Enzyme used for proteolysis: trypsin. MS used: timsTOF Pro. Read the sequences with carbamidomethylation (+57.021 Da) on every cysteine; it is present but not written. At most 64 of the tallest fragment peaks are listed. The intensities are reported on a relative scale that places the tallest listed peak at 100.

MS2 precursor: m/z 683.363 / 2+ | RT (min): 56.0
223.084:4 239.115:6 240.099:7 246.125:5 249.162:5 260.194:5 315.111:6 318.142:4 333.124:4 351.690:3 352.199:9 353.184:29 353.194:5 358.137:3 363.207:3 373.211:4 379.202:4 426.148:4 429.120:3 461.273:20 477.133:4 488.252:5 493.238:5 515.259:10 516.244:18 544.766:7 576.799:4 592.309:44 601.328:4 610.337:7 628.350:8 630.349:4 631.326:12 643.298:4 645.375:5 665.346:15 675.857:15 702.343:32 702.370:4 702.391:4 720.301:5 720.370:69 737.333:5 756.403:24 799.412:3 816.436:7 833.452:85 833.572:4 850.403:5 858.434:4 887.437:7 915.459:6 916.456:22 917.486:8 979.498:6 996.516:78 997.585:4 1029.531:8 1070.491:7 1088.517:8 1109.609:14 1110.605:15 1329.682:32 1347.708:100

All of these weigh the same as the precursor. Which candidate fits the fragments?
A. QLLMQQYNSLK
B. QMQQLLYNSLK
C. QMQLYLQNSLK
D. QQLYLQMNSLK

Candidate D. b and y ions matched: 2 for A, 2 for B, 2 for C and 7 for D.

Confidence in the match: secure, 99%
Assigned peaks:
y_2	260.194
y_4	461.273
y_5	592.309
y_6	720.370
y_7	833.452
y_8	996.516
y_9	1109.609
y_6-H2O	702.370
y_6-H2O²⁺	351.690
y_7-NH3	816.436
y_8-NH3	979.498
y_10-H2O²⁺	610.337
b_2-H2O	239.115
b_2-NH3	240.099
b_3-H2O	352.199
b_3-NH3	353.184
b_4-H2O	515.259
b_4-NH3	516.244
b_5-H2O	628.350
b_6-H2O	756.403
b_7-H2O	887.437
b_9-H2O	1088.517
int(MNS-H2O)	315.111
int(MNS)	333.124
y_9+i	1110.605